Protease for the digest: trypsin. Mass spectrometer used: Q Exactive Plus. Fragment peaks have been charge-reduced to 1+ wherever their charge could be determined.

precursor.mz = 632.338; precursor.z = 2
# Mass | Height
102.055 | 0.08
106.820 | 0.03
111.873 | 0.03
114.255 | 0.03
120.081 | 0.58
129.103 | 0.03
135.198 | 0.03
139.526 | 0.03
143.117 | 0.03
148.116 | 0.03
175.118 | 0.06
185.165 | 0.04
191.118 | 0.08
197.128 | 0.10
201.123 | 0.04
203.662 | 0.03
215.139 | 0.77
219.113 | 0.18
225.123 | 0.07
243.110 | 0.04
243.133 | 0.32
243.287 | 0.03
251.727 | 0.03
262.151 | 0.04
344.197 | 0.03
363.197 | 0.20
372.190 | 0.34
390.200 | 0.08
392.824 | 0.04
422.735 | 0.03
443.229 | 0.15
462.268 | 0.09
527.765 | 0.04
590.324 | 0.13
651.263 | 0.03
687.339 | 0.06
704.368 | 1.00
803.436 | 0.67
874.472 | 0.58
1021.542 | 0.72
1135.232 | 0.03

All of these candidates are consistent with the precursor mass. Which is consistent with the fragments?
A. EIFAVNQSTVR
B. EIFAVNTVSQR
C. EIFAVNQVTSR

C; EIFAVNQVTSR.

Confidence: secure, 99%
Annotation: y1 = 175.118, y2 = 262.151, y3 = 363.197, y4 = 462.268, y5 = 590.324, y6 = 704.368, y7 = 803.436, y8 = 874.472, y9 = 1021.542, b2 = 243.133, b3 = 390.200, y6-NH3 = 687.339, b2-H2O = 225.123, b3-H2O = 372.190, b4-H2O = 443.229, a1 = 102.055, a2 = 215.139, int FA-CO = 191.118, int VT = 201.123, int FA = 219.113, int NQ = 243.110, imm F = 120.081